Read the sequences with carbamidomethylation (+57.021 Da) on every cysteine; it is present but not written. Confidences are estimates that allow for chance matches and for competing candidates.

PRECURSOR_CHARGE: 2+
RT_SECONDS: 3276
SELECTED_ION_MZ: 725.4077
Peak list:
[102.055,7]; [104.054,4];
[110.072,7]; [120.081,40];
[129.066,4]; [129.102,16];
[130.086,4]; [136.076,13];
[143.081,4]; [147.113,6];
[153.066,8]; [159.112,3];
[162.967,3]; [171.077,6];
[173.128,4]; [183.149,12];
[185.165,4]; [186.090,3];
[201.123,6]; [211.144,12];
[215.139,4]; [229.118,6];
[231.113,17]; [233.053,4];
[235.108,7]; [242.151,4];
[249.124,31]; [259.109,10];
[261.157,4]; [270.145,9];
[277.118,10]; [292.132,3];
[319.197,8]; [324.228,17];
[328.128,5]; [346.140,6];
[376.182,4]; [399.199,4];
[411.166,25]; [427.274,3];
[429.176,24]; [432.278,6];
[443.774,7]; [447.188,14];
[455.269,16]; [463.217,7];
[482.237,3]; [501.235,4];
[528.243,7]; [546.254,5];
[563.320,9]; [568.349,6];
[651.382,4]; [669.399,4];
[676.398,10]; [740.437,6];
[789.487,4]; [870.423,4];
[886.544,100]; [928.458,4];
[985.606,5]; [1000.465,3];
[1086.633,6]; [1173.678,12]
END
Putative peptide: EFSTVPIIMLTAK [99%]
Mods: none | Chemical formula: C67H112N14O19S | Precursor mass error: +4.1 ppm | Explained intensity: 64% | Bond coverage: 9 of 12 | Protein: Stage 0 sporulation protein A homolog (ANACAC_01255, B0MCG4) | Position in protein: 69-81 | Observed mass: 1448.801 Da | Order not shown by the fragments: E1-F2, S3-T4, T11-A12
What each peak is: {"y8": 886.544, "immonium F": 120.081, "a2": 249.124, "internal PII": 324.228, "y1-H2O": 129.102, "internal PIIM": 455.269, "b4-H2O": 447.188, "y11": 1173.678, "internal PI-CO": 183.149, "internal PI": 211.144, "b2-H2O": 259.109, "b2": 277.118, "y6": 676.398, "y5": 563.320, "y3": 319.197, "y8^2": 443.774, "a1": 102.055, "internal FS": 235.108, "internal PIIML": 568.349, "y2-NH3": 201.123, "y4": 432.278, "b3-H2O": 346.140, "y1": 147.113, "y9": 985.606, "b5-H2O": 546.254, "internal PIIMLT": 669.399, "immonium M": 104.054, "internal LT": 215.139, "y1-NH3": 130.086, "y7": 789.487}

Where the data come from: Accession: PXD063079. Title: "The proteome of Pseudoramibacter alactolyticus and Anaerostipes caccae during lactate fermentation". Species listed for the study: Anaerostipes caccae and Pseudoramibacter alactolyticus. Conditions of this sample: material: cells; time: mid-exponential phase. The proteins had been digested by trypsin. Peptides were fragmented with HCD and the spectra were recorded on Q Exactive.